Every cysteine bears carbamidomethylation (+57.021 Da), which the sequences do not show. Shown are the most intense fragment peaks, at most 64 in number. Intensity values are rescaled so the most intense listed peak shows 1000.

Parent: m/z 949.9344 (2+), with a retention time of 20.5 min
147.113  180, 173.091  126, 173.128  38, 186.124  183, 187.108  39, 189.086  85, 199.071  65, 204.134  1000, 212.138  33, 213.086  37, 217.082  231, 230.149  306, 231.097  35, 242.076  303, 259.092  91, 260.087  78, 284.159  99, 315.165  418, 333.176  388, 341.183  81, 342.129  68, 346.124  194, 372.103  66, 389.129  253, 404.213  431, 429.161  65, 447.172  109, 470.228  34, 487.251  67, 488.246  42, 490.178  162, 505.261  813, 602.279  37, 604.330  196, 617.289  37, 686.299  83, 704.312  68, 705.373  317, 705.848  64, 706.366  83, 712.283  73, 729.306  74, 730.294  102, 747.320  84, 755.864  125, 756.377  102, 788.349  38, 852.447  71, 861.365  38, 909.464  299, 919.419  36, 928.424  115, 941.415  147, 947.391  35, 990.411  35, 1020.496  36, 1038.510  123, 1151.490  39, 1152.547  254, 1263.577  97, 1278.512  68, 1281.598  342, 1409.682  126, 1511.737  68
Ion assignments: {"147.113": "y(1)", "173.091": "int(TA)", "186.124": "y(2)-H2O", "187.108": "y(2)-NH3", "204.134": "y(2)", "212.138": "int(TK-H2O)", "213.086": "int(ET-H2O)", "230.149": "int(TK)", "231.097": "int(ET)", "242.076": "b(2)-H2O", "259.092": "int(EE)", "260.087": "b(2)", "315.165": "y(3)-H2O", "333.176": "y(3)", "389.129": "b(3)", "404.213": "y(4)", "487.251": "y(5)-H2O", "490.178": "b(4)", "505.261": "y(5)", "604.330": "y(6)", "705.373": "y(7)", "729.306": "b(6)-H2O", "730.294": "b(6)-NH3", "747.320": "b(6)", "755.864": "y(14) 2+", "852.447": "y(8)", "861.365": "b(7)", "909.464": "y(9)", "941.415": "prec-NH3 2+", "1020.496": "y(10)-H2O", "1038.510": "y(10)", "1152.547": "y(11)", "1263.577": "y(12)-H2O", "1278.512": "b(11)-NH3", "1281.598": "y(12)", "1409.682": "y(13)"}
Interpretation: (+43.01)-SEETKENEGFTVTAEGK [high]
Chemical formula: C78H123N21O34
Precursor error: +0.1 ppm
Explained intensity: 78%
Bonds covered: 15 of 16
Source protein: Complement C3 (C3, P01024)
Residues: 1321-1337
Observed mass: 1897.854 Da

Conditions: The analysed material came from Homo sapiens. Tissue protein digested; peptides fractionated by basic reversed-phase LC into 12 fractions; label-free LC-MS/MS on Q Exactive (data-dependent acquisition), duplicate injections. Experimental condition: material: lung tissue; clinical group: adjacent non-tumor lung; method: label-free LC-MS/MS, Q Exactive, basic reversed-phase fractionation; fraction: bRPLC fraction 01. Digestion protease: trypsin. Ion dissociation was performed by HCD.